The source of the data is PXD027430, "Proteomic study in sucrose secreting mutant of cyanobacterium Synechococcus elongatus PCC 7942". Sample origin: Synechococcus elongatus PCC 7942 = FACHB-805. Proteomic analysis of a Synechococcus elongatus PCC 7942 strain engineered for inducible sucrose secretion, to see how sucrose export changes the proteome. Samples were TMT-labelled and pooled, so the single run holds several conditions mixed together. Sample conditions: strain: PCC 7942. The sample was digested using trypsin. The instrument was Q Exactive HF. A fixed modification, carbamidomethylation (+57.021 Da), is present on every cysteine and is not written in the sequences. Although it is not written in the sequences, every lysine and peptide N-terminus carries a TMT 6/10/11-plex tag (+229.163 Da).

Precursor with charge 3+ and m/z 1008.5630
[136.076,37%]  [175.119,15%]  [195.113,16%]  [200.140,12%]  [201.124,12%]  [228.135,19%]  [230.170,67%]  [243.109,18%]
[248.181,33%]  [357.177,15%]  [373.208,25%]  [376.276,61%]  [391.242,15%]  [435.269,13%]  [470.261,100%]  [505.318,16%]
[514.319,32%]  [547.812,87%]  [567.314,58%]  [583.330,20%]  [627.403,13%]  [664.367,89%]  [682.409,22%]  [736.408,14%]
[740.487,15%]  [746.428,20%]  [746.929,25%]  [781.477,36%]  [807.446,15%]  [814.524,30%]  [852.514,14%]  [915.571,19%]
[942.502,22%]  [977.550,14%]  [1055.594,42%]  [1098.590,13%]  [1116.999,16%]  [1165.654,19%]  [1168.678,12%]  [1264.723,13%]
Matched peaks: internal VAG = 228.135, cleaved tag = 230.170, internal AGN = 243.109, internal DQI = 357.177, y4+ = 373.208, y5+ = 470.261, b3+ = 514.319, y6+ = 567.314, y7+ = 664.367, b5+ = 682.409, b6+ = 781.477, b7+ = 852.514, b11+ = 1165.654, b12+ = 1264.723
Possible peptides:
- VGQPAVAGNAAVNIVTDQILQAPPPPSGI - 0.90
Molecular formula: C132[13C]4H224N35[15N]O41 | Theoretical neutral mass: 3022.6654 Da | Error: +0.6 ppm | Share of listed intensity explained: 47% | Bond coverage: 10 of 28 | Observed mass: 3022.667 Da
Apparently also in the isolation window: ETYLALGVPGASVAEGVR, charge 2, m/z 1009.56; its peaks: y1+ = 175.119, b4+ = 736.408, b5+ = 807.446, y10+ = 942.502, b7+ = 977.550, y12+ = 1098.590